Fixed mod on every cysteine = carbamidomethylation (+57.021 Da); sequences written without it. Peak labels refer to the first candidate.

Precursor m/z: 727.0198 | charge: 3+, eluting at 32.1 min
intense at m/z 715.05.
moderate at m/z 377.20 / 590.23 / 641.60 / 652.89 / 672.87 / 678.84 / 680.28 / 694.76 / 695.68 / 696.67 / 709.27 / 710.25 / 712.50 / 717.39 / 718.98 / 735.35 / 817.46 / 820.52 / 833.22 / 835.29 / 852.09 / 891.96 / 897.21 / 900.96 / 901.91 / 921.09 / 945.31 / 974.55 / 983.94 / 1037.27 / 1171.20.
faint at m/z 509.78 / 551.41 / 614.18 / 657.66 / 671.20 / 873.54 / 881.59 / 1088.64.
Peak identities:
377.20 → y3
590.23 → y5
680.28 → b14 2+
712.50 → b7
820.52 → y7
835.29 → y16 2+
891.96 → y17 2+
901.91 → b18 2+
983.94 → y19 2+
Matches:
  VLALLSDSGDAESTTENVSDR (near certain, 99%)
Modified residues: none
Chemical formula: C88H147N25O39
Theoretical neutral mass: 2178.0288 Da
Mass error: +4.0 ppm
Intensity explained: 24%
Cleavages seen: 7 of 20
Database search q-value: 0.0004
Protein: Ribonuclease J (rnj, A0A2T5IRE2)
Protein positions: 186-206
Protein's organism: Trichococcus patagoniensis

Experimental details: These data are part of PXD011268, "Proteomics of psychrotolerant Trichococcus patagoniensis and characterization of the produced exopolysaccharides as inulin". Taxon: Trichococcus patagoniensis. Sample conditions: strain: DSM 18806T; material: cells; treatment: growth at 0 °C; extract: French press lysate, in-gel tryptic digest; fraction: gel slice b. The sample was digested using trypsin. Tandem mass spectra were obtained on LTQ Orbitrap by means of CID fragmentation. Fragment masses are of low resolution, good to about 0.5 m/z.